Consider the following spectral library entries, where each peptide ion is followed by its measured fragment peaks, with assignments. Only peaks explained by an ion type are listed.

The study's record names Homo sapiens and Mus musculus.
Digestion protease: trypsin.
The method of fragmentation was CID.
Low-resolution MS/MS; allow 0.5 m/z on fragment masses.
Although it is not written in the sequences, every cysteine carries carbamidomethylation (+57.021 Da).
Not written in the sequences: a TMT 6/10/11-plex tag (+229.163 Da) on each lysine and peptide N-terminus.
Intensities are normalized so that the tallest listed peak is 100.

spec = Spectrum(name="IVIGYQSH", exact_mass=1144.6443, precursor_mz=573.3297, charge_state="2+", ms2=[(225.23, 15, "y2-H2O"), (243.11, 30, "y2"), (343.22, 9, "b1"), (354.07, 7, "y3-NH3"), (442.34, 21, "b2"), (534.16, 8, "y4"), (555.33, 58, "b3"), (564.43, 100, "precursor-H2O(2+)"), (591.11, 11, "y5"), (612.51, 32, "b4"), (704.20, 10, "y6"), (775.36, 30, "b5"), (776.49, 3, "b5+i"), (803.46, 10, "y7"), (875.52, 6, "a6"), (903.67, 96, "b6"), (990.59, 93, "b7")])
Confidence in the match: secure, 99%